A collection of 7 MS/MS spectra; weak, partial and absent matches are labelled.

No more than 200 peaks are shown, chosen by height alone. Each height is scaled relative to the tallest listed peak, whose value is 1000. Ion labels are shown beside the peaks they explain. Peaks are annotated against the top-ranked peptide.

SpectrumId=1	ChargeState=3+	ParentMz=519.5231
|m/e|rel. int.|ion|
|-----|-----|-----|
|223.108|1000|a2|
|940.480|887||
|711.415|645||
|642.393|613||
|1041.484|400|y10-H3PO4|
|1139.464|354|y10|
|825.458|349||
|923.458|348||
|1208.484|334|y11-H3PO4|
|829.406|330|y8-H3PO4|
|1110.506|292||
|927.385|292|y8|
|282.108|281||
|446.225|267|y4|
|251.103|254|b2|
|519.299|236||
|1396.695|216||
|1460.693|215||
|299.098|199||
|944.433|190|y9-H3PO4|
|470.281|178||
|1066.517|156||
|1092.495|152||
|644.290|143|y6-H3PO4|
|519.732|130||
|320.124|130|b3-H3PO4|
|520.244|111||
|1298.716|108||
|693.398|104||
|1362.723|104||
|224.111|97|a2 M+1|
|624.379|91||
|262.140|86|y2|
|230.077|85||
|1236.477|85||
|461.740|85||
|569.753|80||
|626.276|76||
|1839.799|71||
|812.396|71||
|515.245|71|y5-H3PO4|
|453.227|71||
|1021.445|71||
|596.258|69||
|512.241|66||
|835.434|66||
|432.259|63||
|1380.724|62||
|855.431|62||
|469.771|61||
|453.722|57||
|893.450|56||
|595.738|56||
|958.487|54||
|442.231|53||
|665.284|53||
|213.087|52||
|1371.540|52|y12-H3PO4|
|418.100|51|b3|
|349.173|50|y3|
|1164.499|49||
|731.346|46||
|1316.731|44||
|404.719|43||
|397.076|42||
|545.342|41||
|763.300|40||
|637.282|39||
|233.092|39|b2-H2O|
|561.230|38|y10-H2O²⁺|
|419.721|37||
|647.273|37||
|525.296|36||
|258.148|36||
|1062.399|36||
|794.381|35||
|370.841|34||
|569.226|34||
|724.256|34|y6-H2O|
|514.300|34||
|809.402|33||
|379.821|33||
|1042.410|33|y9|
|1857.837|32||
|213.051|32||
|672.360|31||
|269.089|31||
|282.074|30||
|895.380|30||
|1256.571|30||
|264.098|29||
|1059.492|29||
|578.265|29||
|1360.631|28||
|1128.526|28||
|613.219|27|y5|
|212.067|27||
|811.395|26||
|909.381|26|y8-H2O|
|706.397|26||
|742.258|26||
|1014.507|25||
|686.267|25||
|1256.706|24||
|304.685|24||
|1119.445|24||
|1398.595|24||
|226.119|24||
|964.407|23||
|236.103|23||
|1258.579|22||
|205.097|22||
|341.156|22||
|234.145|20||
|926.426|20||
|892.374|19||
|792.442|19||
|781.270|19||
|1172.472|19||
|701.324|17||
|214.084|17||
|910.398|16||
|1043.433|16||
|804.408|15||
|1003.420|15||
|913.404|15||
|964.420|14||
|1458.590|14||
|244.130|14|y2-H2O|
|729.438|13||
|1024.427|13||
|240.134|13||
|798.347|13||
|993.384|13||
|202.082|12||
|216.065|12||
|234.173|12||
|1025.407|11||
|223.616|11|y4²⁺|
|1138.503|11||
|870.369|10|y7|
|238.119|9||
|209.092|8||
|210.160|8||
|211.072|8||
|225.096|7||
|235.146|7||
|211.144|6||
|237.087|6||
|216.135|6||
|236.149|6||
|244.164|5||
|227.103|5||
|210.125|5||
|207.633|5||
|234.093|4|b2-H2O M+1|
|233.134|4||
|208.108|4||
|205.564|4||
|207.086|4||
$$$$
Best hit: SYS[Phospho]PDGKES[Phospho]PSDK - 95%

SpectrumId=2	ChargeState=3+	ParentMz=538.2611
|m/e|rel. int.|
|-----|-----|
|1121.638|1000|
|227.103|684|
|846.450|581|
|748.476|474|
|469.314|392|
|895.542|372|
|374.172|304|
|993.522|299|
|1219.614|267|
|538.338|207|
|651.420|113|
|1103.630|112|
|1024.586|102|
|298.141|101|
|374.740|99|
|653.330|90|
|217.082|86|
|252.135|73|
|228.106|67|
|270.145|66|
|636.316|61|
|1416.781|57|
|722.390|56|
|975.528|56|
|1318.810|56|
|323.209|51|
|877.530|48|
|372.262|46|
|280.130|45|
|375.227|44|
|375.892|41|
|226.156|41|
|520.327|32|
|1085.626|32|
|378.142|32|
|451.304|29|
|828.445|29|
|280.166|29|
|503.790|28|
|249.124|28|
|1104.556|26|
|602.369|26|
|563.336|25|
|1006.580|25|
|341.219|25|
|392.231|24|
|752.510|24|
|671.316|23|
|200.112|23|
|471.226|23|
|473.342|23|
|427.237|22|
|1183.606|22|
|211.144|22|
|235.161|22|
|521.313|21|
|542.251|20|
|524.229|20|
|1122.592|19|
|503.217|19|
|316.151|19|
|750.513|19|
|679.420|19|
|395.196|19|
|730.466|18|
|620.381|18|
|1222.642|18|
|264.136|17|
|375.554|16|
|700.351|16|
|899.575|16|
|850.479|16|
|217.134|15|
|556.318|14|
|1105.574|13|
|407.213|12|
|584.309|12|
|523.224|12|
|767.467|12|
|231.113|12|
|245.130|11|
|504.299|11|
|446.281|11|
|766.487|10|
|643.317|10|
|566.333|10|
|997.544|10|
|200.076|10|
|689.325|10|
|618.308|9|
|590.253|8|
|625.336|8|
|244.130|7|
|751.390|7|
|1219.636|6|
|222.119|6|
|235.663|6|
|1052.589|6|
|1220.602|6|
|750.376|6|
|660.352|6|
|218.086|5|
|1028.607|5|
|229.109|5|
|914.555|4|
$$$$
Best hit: unidentified

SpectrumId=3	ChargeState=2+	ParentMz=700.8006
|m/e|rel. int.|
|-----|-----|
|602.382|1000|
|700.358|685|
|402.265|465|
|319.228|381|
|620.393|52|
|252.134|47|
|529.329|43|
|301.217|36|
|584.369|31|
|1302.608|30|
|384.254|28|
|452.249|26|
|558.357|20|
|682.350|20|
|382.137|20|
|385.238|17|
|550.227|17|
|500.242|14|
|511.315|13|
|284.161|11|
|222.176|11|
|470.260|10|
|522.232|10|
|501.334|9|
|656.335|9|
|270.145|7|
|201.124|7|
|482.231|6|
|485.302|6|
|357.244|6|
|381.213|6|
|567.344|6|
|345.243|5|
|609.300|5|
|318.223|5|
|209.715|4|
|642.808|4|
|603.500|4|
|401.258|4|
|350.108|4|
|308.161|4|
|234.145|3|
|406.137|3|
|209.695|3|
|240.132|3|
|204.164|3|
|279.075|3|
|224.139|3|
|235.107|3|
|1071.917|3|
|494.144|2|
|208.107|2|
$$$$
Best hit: unidentified

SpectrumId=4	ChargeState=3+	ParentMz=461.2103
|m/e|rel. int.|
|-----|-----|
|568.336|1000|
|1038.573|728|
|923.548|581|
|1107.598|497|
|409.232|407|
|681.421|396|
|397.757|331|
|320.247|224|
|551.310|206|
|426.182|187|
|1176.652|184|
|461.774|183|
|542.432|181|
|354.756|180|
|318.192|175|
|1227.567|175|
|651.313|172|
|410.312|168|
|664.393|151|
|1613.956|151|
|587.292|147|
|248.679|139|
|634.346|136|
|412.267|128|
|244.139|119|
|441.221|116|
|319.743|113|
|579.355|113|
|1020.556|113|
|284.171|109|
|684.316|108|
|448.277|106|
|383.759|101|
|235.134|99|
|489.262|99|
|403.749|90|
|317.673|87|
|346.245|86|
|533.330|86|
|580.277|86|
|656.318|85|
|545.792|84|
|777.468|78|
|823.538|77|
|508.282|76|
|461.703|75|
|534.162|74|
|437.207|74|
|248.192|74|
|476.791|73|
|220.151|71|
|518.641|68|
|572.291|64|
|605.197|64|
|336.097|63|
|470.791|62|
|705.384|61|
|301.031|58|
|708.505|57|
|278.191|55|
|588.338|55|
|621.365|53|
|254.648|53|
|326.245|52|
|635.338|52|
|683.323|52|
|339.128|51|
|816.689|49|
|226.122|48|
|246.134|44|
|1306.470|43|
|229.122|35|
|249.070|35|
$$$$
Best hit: no confident match

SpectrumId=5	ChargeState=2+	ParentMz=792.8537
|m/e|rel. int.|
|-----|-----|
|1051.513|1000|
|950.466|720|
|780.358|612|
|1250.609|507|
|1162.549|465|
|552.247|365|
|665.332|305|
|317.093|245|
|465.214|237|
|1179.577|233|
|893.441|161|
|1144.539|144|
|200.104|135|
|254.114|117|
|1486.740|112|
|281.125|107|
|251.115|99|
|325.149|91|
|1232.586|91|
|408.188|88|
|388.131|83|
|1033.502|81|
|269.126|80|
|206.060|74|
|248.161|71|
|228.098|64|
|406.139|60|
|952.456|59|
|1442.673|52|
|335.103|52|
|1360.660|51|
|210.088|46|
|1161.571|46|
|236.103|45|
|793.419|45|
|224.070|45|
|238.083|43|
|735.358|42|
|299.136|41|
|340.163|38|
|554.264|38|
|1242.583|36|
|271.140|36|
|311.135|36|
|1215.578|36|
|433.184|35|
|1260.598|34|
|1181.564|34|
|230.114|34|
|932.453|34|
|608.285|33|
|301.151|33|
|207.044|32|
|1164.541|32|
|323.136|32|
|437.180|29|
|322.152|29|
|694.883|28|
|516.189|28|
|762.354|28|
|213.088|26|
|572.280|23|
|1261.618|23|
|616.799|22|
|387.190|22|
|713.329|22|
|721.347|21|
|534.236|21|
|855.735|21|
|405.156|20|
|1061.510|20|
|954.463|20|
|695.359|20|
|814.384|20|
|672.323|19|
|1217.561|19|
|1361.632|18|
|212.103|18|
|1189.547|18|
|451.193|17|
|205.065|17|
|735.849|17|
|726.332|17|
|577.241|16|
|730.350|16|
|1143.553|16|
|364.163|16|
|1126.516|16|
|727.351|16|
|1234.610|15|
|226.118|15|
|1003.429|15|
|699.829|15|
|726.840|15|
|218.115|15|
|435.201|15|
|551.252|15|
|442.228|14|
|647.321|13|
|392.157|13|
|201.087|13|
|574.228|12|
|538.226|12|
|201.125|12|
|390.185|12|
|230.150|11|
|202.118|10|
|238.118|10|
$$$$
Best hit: no confident match

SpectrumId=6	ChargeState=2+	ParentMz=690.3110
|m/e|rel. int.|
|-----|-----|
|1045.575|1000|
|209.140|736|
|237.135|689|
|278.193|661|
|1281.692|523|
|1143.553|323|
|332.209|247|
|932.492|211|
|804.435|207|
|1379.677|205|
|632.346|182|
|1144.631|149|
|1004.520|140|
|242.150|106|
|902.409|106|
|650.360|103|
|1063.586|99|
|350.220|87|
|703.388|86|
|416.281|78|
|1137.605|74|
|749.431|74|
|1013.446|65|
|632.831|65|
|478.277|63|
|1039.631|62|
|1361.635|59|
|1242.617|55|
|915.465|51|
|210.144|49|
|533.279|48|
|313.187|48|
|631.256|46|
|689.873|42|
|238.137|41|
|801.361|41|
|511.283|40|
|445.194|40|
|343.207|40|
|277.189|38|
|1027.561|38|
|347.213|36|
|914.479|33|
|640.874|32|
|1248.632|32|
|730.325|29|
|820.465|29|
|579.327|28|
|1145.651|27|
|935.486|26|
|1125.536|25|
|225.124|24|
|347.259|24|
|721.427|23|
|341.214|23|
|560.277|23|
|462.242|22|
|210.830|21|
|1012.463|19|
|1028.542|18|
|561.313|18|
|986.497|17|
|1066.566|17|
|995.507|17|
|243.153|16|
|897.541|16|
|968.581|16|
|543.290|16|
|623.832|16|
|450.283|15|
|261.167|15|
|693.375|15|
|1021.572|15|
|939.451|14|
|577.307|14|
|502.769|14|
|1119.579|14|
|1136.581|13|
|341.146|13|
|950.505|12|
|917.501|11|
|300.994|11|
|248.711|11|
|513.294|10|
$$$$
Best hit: no confident match

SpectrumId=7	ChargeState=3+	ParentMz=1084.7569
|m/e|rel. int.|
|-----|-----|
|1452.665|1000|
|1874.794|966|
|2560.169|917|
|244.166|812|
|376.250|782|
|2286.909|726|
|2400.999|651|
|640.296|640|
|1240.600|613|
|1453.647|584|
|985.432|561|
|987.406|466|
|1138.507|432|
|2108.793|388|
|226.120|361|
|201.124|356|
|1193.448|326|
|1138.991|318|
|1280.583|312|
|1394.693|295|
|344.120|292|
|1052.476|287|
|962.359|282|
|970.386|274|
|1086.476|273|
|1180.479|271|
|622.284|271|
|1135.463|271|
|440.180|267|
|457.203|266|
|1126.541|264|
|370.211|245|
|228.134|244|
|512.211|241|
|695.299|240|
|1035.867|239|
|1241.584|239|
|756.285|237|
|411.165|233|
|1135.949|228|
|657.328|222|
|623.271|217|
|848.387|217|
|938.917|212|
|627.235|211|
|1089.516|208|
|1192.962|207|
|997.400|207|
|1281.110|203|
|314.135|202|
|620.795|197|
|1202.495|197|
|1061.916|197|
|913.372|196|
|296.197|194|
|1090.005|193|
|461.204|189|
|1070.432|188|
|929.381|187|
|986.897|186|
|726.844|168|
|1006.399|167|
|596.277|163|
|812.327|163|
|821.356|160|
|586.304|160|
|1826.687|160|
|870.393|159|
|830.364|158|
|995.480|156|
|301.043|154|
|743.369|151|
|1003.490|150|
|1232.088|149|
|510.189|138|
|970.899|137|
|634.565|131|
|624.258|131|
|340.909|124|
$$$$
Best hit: unknown

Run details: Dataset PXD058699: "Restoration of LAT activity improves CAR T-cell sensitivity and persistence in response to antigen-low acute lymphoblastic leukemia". Sampled organism(s): Homo sapiens. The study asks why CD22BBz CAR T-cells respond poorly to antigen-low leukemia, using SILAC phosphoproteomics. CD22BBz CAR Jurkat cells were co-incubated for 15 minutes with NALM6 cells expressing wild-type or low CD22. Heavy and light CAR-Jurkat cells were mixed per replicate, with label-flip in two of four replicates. For digestion, trypsin was used. Instrument for these spectra: Q Exactive HF-X. Fragment m/z values are singly charged equivalents where a charge could be assigned, and as recorded otherwise.